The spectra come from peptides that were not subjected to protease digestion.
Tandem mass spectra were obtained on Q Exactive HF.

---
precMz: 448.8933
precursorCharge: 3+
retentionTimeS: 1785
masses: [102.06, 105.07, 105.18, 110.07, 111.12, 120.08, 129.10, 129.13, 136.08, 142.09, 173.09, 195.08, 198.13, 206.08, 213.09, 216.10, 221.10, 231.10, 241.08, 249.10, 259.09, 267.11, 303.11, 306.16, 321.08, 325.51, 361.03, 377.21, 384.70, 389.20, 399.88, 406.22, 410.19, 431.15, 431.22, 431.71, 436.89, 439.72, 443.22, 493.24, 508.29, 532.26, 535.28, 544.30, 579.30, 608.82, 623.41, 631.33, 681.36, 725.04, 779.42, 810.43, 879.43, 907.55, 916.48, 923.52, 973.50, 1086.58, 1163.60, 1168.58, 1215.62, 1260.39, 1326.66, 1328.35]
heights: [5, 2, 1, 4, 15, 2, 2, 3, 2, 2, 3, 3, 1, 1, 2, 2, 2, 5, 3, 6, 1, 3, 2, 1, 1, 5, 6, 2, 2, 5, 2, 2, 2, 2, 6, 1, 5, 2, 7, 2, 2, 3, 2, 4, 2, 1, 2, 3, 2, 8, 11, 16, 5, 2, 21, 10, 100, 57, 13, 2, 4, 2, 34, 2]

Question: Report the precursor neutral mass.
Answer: 1343.658 Da; that is (m/z − 1.00728) times 3.

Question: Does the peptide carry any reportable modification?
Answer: Nope.

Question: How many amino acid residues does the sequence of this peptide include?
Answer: It has 11 residues.

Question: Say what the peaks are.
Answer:
508.29  y4
779.42  y6 +RD
916.48  y7 +H
973.50  y8 +G
1086.58  y9 +L
1215.62  y10 +E
259.09  b2 +EE
1163.60  b10
535.28  y9-NH3++
241.08  b2-H2O
410.19  b7-H2O++
102.06  a1
231.10  a2
110.07  imm(H)
136.08  imm(Y)

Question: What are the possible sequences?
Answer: EELGHRDVARY (99%)

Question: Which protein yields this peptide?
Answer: Cyclin-dependent kinase inhibitor 2A (CDKN2A, P42771), residues 119 to 129.

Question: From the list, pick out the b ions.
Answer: b2 and b10.

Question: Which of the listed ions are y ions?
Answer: y4, y6, y7, y8, y9 and y10.

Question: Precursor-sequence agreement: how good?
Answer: theoretical_mz=448.8933; error=-0.1 ppm.